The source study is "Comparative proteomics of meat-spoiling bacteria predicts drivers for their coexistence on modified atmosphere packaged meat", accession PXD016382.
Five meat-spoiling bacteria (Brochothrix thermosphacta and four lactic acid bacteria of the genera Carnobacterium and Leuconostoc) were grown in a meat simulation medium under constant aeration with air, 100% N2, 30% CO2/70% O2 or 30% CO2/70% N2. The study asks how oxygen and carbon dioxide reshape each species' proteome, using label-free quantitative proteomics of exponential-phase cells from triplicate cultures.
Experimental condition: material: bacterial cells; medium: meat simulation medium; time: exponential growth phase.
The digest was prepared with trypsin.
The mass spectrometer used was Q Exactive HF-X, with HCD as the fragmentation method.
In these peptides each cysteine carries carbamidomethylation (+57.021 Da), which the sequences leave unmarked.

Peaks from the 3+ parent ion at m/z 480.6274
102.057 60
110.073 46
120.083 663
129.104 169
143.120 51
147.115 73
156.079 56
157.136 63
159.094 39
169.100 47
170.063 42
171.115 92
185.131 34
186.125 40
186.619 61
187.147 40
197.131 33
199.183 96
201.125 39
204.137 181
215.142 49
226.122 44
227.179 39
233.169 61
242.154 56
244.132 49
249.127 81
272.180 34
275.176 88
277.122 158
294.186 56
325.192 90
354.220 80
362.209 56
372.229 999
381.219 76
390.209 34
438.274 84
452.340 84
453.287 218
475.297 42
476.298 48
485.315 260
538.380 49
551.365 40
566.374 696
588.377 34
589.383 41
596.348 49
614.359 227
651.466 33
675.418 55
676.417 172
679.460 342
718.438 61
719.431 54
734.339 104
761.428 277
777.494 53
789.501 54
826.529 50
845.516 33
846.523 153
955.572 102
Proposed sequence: KPVGAILFEIPAGK - high, 90%
Molecular formula: C69H114N16O17 | Precursor mass error: +3.9 ppm | Backbone bonds with an ion: 9 of 13 | Protein's organism: Brochothrix thermosphacta | Precursor neutral mass: 1438.860 Da | Stretches of unproven order: K1-A5
Annotation:
102.057 immonium E
120.083 immonium F
129.104 y1-H2O
147.115 y1
157.136 int AI-CO
169.100 int PA
185.131 int AI
186.125 y2-H2O
186.619 y4(2+)
197.131 int PV
199.183 int IL-CO
204.137 y2
226.122 int PAG
227.179 int IL
242.154 int GAI
249.127 int FE-CO
275.176 y3
277.122 int FE
325.192 int PVGA
354.220 y4-H2O
372.229 y4
381.219 y7(2+)
390.209 int LFE
453.287 b5
485.315 y5
538.380 a6
551.365 int PVGAIL
566.374 b6
596.348 y6-H2O
614.359 y6
651.466 a7
679.460 b7
761.428 y7
826.529 b8
955.572 b9